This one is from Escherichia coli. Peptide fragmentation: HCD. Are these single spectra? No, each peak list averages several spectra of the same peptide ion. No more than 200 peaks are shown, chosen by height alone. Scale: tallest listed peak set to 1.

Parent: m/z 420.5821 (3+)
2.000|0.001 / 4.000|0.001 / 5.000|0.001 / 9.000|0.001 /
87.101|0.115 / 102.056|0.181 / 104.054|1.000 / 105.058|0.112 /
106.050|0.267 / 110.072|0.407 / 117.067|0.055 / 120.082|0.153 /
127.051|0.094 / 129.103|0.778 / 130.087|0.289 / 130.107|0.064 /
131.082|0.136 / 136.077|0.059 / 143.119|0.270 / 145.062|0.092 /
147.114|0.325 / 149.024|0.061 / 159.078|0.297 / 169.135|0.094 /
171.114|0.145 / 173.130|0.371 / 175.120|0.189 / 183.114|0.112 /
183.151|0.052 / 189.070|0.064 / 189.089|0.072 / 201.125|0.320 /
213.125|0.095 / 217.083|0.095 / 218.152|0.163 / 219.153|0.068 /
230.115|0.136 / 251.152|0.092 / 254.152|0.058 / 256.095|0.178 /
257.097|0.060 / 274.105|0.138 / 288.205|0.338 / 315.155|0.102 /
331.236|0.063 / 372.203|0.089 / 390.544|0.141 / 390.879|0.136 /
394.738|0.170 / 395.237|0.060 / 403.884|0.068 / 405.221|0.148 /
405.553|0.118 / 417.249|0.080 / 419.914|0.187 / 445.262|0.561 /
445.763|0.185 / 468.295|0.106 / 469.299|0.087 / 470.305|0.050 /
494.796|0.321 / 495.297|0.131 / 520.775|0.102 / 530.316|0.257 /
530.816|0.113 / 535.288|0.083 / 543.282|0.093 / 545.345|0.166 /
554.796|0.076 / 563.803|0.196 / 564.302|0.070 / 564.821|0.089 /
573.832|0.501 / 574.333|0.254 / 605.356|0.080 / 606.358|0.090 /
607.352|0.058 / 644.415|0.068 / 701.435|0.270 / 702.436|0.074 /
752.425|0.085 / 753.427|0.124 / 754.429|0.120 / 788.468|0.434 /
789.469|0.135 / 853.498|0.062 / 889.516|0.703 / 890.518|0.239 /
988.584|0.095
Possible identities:
#1 ISAVTSGVKEIR 99%
PTMs: none | Elemental formula: C54H98N16O18 | Calculated monoisotopic mass: 1258.7245 Da | Matched intensity: 43% | Bond coverage: 11 of 11
Fragment assignments: [(175.120, "y1+"), (288.205, "y2+"), (417.249, "y3+"), (545.345, "y4+"), (644.415, "y5+"), (701.435, "y6+"), (788.468, "y7+"), (394.738, "y7++"), (889.516, "y8+"), (445.262, "y8++"), (988.584, "y9+"), (494.796, "y9++"), (530.316, "y10++"), (573.832, "y11++"), (201.125, "b2+"), (564.821, "y11-H2O++"), (183.114, "b2-H2O+"), (254.152, "b3-H2O+"), (173.130, "a2+"), (470.305, "int. VKEI"), (102.056, "immonium E"), (395.237, "y7++ isotope"), (445.763, "y8++ isotope"), (495.297, "y9++ isotope"), (530.816, "y10++ isotope"), (574.333, "y11++ isotope"), (702.436, "y6+ isotope"), (789.469, "y7+ isotope"), (890.518, "y8+ isotope")]